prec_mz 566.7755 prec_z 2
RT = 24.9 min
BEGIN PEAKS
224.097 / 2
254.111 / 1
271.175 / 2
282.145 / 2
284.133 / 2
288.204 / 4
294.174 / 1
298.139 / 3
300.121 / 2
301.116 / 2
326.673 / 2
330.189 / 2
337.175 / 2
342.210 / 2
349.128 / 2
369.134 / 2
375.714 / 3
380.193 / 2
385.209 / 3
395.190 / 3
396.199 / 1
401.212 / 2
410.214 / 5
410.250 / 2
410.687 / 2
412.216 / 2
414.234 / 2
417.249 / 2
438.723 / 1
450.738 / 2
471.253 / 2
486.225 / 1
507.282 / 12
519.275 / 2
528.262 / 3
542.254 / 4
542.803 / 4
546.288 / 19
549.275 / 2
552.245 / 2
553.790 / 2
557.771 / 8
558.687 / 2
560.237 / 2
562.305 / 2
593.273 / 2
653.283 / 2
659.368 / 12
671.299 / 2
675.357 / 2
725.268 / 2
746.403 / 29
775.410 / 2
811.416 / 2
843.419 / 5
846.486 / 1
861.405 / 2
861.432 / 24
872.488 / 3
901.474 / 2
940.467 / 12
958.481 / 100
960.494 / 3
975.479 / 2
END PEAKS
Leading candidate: SSPDSIEEIR (0.99)
Formula: C46H77N13O20
Mass error: -3.8 ppm
Matched intensity: 67%
Cleavages seen: 7 of 9
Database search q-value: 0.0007
Organism: Caulobacter vibrioides
Termini: one end was not made by the enzyme
Residues the ladder does not order: I9-R10
Peak labels: [(288.204, "y2"), (417.249, "y3"), (546.288, "y4"), (659.368, "y5"), (330.189, "y5 2+"), (746.403, "y6"), (861.432, "y7"), (958.481, "y8"), (271.175, "y2-NH3"), (843.419, "y7-H2O"), (940.467, "y8-H2O"), (254.111, "b3-H2O"), (369.134, "b4-H2O"), (557.771, "prec-H2O 2+"), (300.121, "internal SPD")]

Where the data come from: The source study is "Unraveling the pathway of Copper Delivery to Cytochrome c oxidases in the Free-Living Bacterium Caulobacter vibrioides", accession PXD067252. Species: Caulobacter vibrioides NA1000. Experimental condition: strain: NA1000; material: whole cells. Proteins were cut into peptides with trypsin. Run on timsTOF Pro.